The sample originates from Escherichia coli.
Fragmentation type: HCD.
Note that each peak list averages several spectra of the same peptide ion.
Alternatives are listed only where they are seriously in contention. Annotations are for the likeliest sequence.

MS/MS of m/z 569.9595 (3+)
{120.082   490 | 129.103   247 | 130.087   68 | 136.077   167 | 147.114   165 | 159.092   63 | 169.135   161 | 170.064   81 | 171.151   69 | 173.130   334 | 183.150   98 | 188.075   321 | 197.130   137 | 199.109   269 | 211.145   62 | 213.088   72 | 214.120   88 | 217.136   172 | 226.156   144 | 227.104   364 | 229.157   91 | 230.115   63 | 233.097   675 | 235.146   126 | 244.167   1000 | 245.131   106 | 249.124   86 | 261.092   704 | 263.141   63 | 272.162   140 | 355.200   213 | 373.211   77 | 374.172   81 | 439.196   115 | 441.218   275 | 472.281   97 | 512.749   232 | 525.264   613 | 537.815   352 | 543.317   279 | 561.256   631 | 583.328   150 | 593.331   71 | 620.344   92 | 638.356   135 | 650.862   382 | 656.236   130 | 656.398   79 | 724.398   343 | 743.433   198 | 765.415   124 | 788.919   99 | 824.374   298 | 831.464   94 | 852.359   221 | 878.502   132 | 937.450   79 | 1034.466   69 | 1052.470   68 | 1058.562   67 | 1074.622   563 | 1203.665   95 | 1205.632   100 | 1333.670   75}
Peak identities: y1 (147.114); y2 (244.167); y3 (373.211); y4 (472.281); y5 (543.317); y5^2 (272.162); y6 (656.398); y7 (743.433); y11 (1203.665); y12^2 (650.862); y13^2 (724.398); y14^2 (788.919); b2 (261.092); b5 (656.236); b7 (852.359); b9 (1052.470); y1-18 (129.103); y1-17 (130.087); y2-18 (226.156); y3-18 (355.200); y11-18^2 (593.331); b9-18 (1034.466); a2 (233.097); a7 (824.374); internal-PV-28 (169.135); internal-PV (197.130); internal-EP-28 (199.109); internal-FP-28 (217.136); internal-EP (227.104); internal-FP (245.131); internal-EFP (374.172); F immonium (120.082)
Best hit: MEFPEPVISIAVEPK + a sodium ion in place of a proton (+21.982 Da) (site open)
Estimated probability: 0.99
Other contenders: -
From protein: Elongation factor G (fusA, P0A6M8)
Species: Escherichia coli